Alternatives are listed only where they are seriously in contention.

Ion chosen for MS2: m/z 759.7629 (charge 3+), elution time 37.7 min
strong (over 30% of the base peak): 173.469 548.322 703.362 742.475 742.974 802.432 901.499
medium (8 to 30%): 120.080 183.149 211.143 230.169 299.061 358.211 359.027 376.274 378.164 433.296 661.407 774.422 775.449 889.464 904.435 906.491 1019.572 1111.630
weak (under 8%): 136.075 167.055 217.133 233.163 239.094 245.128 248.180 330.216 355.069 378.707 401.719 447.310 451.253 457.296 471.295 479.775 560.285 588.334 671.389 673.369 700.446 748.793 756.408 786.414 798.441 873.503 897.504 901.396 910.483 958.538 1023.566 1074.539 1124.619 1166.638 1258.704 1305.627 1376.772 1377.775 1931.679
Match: [+229.1629]-AGVMDVVPLFLMNLD[+57.0215]K[+229.1629]
Assignment confidence: 0.90
Alternatives: nothing close
Modifications: a TMT 6/10/11-plex tag on the N-terminus, carbamidomethylation on D15 and a TMT 6/10/11-plex tag on K16; Calculated monoisotopic mass: 2276.2678 Da; Precursor error: -0.4 ppm; Intensity explained: 55%; Precursor neutral mass: 2276.267 Da; Residues whose order the peaks leave open: A1-V3, P8-L9
Assigned peaks: 120.080 immonium F, 183.149 int PL-CO, 211.143 int PL, 230.169 tag ion, 358.211 int PLF, 376.274 y1+, 457.296 b3+, 471.295 int PLFL, 548.322 y2+, 588.334 b4+, 661.407 y3+, 703.362 b5+, 775.449 y4+, 802.432 b6+, 873.503 a7+, 889.464 y5-NH3+, 901.499 b7+, 906.491 y5+, 1019.572 y6+, 1111.630 b9+, 1166.638 y7+, 1258.704 b10+, 1376.772 y9+, 1377.775 y9+ iso1

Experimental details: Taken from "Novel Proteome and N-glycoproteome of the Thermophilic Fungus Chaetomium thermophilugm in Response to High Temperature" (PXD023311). The sample is from Thermochaetoides thermophila. The sample: strain: CGMCC 3.17990; material: mycelium; medium: CCM medium; time: 3 days growth; temperature: 30, 50 and 55 °C mixed in one TMT set; fraction: 3. Proteolysis: trypsin. Data were collected with HCD fragmentation on Q Exactive Plus.